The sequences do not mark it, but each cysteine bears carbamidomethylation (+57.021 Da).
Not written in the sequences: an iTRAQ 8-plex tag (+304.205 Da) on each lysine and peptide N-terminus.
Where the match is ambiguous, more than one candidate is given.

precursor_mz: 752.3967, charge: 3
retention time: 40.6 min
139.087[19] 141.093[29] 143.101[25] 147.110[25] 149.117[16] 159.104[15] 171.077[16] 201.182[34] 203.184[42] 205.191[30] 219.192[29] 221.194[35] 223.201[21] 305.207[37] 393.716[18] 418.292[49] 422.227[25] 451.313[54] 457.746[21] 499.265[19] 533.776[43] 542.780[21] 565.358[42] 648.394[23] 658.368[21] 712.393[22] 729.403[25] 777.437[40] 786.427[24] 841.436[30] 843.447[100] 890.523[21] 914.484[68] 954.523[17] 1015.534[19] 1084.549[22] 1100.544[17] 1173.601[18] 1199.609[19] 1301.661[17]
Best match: LEE[Dehydrated]AGGATSAQIEM[Oxidation]NK
Assignment confidence: 0.45
Could also be: LE[Dehydrated]EAGGATSAQIEM[Oxidation]NK [0.45]
The peaks do not settle the modification site.
Precursor neutral mass: 2254.168 Da
Annotated peaks, assuming the first:
| m/z | ion |
|---|---|
| 843.447 | b6 |
| 914.484 | b7 |
| 451.313 | y1 |
| 418.292 | b1 |
| 565.358 | y2 |
| 777.437 | y4-CH4SO |
| 841.436 | y4 |
| 729.403 | b4 |
| 786.427 | b5 |
| 648.394 | y3-CH4SO |
| 712.393 | y3 |
| 1084.549 | b9-H2O |
| 890.523 | y5-CH4SO |
| 658.368 | b3 |
| 1015.534 | b8 |
| 1173.601 | b10 |
| 1301.661 | b11 |
| 954.523 | y5 |

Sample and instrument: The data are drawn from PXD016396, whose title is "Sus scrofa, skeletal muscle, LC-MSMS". The sample analysed here came from Sus scrofa domesticus. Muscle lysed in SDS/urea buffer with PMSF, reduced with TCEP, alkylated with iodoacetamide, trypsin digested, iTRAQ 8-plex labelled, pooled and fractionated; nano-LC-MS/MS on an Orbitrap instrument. Conditions of this sample: run type: fraction series; strain: Duroc x Landrace x Large White crossbred; material: longissimus dorsi skeletal muscle; multiplexed diets: control (1.31% lysine), lysine deficiency (0.83% lysine), lysine rescue, pooled reference; fraction: 10. The proteins had been digested by trypsin. Instrument: Orbitrap Fusion (fragmentation by HCD).